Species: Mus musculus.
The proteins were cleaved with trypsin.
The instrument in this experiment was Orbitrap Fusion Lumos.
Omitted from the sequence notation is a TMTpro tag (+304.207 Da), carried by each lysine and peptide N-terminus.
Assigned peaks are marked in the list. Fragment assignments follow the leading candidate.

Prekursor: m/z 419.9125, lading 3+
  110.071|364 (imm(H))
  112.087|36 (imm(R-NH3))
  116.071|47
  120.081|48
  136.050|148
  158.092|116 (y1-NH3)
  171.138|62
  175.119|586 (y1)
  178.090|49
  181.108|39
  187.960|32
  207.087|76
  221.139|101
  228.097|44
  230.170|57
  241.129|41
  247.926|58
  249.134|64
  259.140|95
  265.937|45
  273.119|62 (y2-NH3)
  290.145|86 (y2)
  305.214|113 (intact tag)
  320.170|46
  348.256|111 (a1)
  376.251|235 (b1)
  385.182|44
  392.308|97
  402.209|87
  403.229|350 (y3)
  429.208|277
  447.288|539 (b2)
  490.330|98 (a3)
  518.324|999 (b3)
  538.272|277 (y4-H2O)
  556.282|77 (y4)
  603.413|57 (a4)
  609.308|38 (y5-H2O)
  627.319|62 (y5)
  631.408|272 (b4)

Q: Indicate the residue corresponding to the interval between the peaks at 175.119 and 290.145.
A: The spacing comes out at 115.026. That corresponds to aspartate (D), residue mass 115.027.

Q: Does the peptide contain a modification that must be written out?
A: Yes, it carries oxidation on H6.

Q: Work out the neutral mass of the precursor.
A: 1256.716 Da, i.e. (m/z − 1.00728) × 3.

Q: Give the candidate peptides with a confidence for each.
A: AAALAH[+15.9949]LDR (fairly high)

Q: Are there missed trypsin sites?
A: None.

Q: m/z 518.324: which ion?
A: Peak m/z 518.324 -> b3: the first 3 residues (AAA), charge 1+.

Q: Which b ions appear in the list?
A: b1, b2, b3 and b4.

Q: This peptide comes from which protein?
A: Amine oxidase [copper-containing] 2 (Aoc2, Q812C9), residues 103 to 111; the same sequence is also encoded elsewhere (other genes: 1).